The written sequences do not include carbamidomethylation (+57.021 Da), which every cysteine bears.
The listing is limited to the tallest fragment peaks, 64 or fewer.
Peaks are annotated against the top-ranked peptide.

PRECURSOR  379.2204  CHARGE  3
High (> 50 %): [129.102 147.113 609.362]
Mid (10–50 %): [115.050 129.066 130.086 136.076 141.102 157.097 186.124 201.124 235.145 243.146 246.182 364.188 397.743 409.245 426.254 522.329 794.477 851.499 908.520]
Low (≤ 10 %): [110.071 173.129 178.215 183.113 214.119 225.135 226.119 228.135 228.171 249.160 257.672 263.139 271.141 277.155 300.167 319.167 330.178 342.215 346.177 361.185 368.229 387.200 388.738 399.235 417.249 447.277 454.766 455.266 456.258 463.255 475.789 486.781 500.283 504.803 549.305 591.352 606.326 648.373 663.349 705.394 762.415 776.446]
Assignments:
147.113: y1 +K
246.182: y2 +V
409.245: y3 +Y
522.329: y4 +L
609.362: y5 +S
851.499: y6 +K(gg)
426.254: y6^2
908.520: y7 +G
454.766: y7^2
129.066: b2 +AG
228.135: b3 +V
129.102: y1-H2O
130.086: y1-NH3
228.171: y2-H2O
591.352: y5-H2O
417.249: y6-H2O^2
157.097: internal-GV
173.129: internal-SL-CO
183.113: internal-SL-H2O
201.124: internal-SL
214.119: internal-GVG
235.145: internal-YV-CO
249.160: internal-LY-CO
263.139: internal-YV
277.155: internal-LY
300.167: internal-GK(gg)
330.178: internal-K(gg)S
346.177: internal-SLY-H2O
364.188: internal-SLY
387.200: internal-GK(gg)S
399.235: internal-VGK(gg)
456.258: internal-GVGK(gg)
463.255: internal-SLYV
500.283: internal-GK(gg)SL
606.326: internal-K(gg)SLY
136.076: Imm-Y
455.266: y7^2 M+1
Rank 1: AGVGK(gg)SLYVK (very high)
Modified residues: a diglycine remnant of ubiquitin on K5
Theoretical neutral mass: 1134.6397 Da
Mass error: -0.3 ppm
Matched intensity: 78%
Protein: E3 ubiquitin-protein ligase RNF213 (RNF213, Q63HN8)
Location: 1994-2003
Observed mass: 1134.639 Da
Residues the ladder does not order: A1-G2

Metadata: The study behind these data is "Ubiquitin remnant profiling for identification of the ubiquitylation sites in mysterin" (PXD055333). The origin of the sample is Homo sapiens. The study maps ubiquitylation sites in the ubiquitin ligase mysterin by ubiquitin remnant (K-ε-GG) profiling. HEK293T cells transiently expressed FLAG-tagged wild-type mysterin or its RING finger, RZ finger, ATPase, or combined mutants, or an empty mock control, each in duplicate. Sample details: strain: HEK293T; material: cells; genotype: mysterin wild type overexpression; extract: K-ε-GG ubiquitin remnant peptide enrichment. Protease for the digest: trypsin. Mass spectrometer: Orbitrap Fusion Lumos. Fragmentation method: HCD.